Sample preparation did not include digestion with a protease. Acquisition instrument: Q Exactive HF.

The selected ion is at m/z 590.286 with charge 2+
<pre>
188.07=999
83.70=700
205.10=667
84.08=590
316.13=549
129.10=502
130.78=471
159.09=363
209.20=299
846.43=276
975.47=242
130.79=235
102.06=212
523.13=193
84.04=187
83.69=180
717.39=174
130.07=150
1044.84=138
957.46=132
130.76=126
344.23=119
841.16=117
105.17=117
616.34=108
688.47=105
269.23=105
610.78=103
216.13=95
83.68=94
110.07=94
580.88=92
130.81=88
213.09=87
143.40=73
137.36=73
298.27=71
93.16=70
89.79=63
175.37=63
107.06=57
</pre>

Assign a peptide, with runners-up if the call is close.
1. KSKGSQTEEW (secure)

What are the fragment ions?
- imm. E-H2O, 84.04
- imm. K-NH3, 84.08
- imm. E, 102.06
- imm. W, 159.09
- y1, 205.10
- b2, 216.13
- y2-H2O, 316.13
- b3, 344.23
- b6, 616.34
- b7, 717.39
- b8, 846.43
- b9-H2O, 957.46
- b9, 975.47

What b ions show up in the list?
b2, b3, b6, b7, b8 and b9.

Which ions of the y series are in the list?
y1.

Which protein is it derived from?
Zinc finger MYM-type protein 3 (ZMYM3, Q14202), residues 851 to 860.